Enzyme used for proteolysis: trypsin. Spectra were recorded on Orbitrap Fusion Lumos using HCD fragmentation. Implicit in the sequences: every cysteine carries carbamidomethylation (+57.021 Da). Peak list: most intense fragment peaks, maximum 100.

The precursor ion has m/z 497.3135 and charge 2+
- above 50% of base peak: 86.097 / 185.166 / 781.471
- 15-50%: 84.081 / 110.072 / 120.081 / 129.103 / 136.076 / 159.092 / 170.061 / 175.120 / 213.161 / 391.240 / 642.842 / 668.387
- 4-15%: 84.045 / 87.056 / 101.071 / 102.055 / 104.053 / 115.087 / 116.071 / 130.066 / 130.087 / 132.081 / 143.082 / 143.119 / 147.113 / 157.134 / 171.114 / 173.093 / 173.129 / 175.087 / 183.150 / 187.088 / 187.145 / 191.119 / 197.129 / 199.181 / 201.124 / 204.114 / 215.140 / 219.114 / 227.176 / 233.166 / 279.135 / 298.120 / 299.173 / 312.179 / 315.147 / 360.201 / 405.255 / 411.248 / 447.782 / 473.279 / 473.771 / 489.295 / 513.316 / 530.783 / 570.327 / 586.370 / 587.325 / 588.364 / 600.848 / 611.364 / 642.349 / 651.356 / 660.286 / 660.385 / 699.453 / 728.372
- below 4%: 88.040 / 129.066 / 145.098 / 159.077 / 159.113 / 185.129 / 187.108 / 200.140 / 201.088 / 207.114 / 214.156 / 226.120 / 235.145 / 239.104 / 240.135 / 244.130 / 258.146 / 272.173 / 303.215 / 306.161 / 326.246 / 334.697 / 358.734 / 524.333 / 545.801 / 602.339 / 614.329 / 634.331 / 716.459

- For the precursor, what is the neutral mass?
  M = (m/z − 1.00728) × 2 = 992.612 Da.

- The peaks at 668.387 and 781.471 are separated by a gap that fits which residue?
  The spacing of 113.084 matches leucine or isoleucine (L/I), whose residue mass is 113.084.

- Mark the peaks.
  175.120 [y1 +R]; 312.179 [y2 +H]; 411.248 [y3 +V]; 524.333 [y4 +L]; 611.364 [y5 +S]; 668.387 [y6 +G]; 334.697 [y6++]; 781.471 [y7 +L]; 391.240 [y7++]; 447.782 [y8++ +I]; 213.161 [b2 +VI]; 326.246 [b3 +L]; 651.356 [y6-NH3]; 185.166 [a2]; 240.135 [int. LGS-H2O]; 258.146 [int. LGS]; 86.097 [L/I immonium]; 110.072 [H immonium]

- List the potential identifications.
  1) VILGSLVHR, 0.99

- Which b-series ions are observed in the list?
  b2 and b3.